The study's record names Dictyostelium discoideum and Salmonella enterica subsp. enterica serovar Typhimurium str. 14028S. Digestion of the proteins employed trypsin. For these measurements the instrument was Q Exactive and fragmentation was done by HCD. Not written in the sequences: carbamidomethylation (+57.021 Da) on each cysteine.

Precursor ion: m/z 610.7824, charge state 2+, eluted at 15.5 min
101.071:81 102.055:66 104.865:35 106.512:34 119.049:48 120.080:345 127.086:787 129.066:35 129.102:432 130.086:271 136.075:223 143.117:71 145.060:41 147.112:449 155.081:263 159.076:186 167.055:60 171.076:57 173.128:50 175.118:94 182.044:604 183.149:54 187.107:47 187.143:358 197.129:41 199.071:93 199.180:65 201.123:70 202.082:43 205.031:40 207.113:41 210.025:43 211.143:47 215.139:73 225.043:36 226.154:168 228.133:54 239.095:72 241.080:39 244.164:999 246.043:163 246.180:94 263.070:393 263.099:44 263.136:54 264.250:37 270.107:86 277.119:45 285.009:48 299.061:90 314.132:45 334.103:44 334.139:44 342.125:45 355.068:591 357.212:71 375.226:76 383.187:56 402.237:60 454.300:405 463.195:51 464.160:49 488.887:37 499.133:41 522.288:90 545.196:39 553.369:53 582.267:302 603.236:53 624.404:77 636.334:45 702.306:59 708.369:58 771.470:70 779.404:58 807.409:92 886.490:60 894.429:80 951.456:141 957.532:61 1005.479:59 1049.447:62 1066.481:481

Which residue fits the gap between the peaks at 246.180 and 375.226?
A difference of 129.046 is observed; it matches glutamate (E), residue mass 129.043.

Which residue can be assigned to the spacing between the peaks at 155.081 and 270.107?
Observed 115.026, residue mass 115.027, matched to asparagine (N) with deamidation.

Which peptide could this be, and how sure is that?
GPN(deam)GDAWFEVK (0.99)

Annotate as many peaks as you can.
immonium E 102.055 | immonium F 120.080 | a2 127.086 | y1-H2O 129.102 | y1-NH3 130.086 | y1 147.112 | b2 155.081 | y2 246.180 | b3 270.107 | y3-H2O 357.212 | y3 375.226 | int WFE 463.195 | y4 522.288 | y10++ 582.267 | y5 708.369 | y6 779.404 | y7 894.429 | y8 951.456 | y9-NH3 1049.447 | y9 1066.481

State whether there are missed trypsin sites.
None.

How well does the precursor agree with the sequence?
A theoretical m/z of 610.7828 puts the error at -0.6 ppm.

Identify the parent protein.
Heat shock 70 kDa protein, mitochondrial (mhsp70, Q8I0H7, Dictyostelium discoideum), residues 124 to 134.